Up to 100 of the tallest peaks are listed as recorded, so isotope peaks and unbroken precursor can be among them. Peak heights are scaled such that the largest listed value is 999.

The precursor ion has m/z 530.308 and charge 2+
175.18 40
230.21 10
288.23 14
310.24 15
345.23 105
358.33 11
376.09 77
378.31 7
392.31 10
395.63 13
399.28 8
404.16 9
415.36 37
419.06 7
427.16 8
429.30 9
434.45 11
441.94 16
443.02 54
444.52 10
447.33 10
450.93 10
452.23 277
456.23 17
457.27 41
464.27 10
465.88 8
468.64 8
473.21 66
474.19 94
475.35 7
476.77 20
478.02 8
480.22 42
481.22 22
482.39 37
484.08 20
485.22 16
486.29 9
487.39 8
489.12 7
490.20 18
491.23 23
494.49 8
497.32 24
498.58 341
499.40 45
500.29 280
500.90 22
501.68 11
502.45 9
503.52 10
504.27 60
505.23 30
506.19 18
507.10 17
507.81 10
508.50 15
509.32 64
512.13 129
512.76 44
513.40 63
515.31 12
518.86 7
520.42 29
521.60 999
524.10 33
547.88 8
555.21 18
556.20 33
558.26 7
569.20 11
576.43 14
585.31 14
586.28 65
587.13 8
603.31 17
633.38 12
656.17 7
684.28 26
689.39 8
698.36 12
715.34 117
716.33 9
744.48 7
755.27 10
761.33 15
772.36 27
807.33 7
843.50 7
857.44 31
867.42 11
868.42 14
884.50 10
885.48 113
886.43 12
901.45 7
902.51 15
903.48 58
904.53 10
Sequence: (+229.16)-AREEGIR
Reliability: very likely, 95%
Next best: none
Elemental formula: C41[13C]4H79N14[15N]O14
Cleavages seen: 5 of 6
Neutral mass: 1058.601 Da
Order not fixed by the main ion series: A1-R2
Ion assignments:
mz,ion
521.60,parent-18^2
715.34,b4
885.48,b6
345.23,y3
474.19,y4
457.27,b2
175.18,y1
857.44,a6
772.36,b5
886.43,b6 isotope
716.33,b4 isotope
475.35,y4 isotope

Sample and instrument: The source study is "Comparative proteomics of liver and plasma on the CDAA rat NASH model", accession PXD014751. The sample was taken from Rattus norvegicus. Experimental condition: strain: Han Wistar (RjHan:WI); time: 12 weeks on diet; diet: CDAA and CSAA animals mixed in one TMT plex. Digestion of the proteins employed trypsin. Fragment spectra were generated by CID and measured on Orbitrap Fusion Lumos. The fragment scans are low resolution (about ±0.5 m/z).